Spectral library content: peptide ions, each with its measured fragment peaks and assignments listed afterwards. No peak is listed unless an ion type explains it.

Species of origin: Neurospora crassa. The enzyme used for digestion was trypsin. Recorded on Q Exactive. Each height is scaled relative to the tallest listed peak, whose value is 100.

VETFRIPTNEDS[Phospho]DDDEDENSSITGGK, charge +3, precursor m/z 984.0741
102.056=27 = immonium E
112.087=6 = immonium R-NH3
120.081=35 = immonium F
129.102=73 = y1-H2O
130.087=21 = y1-NH3
147.113=35 = y1
173.093=20 = y4-NH3(2+)
186.124=13 = y2-H2O
201.124=55 = a2
204.135=31 = y2
216.098=15 = internal TGG
229.118=41 = b2
261.156=60 = y3
312.156=6 = b3-H2O
313.150=12 = internal PTN
330.167=6 = b3
362.204=100 = y4
405.226=11 = internal TFR
475.290=13 = y5
562.321=17 = y6
633.339=67 = b5
649.355=24 = y7
718.429=35 = a6
746.425=43 = b6
763.393=17 = y8
892.440=15 = y9
1007.477=20 = y10
1058.556=13 = b9
1136.522=6 = y11
1187.610=6 = b10
Confidence in the match: 0.98